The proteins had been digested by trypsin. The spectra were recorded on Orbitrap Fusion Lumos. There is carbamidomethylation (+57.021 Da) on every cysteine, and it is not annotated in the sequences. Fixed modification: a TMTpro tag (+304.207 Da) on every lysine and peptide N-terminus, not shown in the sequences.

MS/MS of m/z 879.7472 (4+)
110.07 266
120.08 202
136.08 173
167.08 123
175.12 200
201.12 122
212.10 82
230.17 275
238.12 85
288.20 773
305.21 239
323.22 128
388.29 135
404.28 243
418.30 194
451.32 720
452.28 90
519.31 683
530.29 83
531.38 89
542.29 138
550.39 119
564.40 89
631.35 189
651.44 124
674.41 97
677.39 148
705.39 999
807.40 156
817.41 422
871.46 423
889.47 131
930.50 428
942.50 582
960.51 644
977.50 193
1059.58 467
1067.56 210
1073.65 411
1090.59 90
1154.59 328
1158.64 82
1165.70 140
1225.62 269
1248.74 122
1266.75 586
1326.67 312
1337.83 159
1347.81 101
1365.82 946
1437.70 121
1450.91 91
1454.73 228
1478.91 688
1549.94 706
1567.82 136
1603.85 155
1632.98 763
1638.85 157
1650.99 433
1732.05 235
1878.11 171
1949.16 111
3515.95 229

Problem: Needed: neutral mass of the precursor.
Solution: By the relation M = (m/z − 1.00728) × 4, M is 3514.960 Da.

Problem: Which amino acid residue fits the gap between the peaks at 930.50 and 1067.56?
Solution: The spacing comes out at 137.06. That corresponds to histidine (H), residue mass 137.06.

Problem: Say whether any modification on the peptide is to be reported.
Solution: No.

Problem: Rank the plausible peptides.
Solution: {"LGKEETVLATVQALQTASHLSQQADLR": "99%"}

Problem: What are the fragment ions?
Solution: 175.12: y1 | 288.20: y2 | 817.41: y7 | 930.50: y8 | 1067.56: y9 | 1154.59: y10 | 1225.62: y11 | 1326.67: y12 | 1454.73: y13 | 1567.82: y14 | 1638.85: y15 | 418.30: b1 | 1165.70: b5 | 1266.75: b6 | 1365.82: b7 | 1478.91: b8 | 1549.94: b9 | 1650.99: b10 | 1878.11: b12 | 1949.16: b13 | 1437.70: y13-NH3 | 1248.74: b6-H2O | 1347.81: b7-H2O | 674.41: b7-H2O^2 | 1632.98: b10-H2O | 1732.05: b11-H2O | 1337.83: a7 | 1450.91: a8 | 3515.95: p | 201.12: int(TV) | 110.07: immonium H | 305.21: whole tag

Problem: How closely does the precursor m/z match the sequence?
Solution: Since the calculated m/z is 879.7474, the error works out to -0.2 ppm.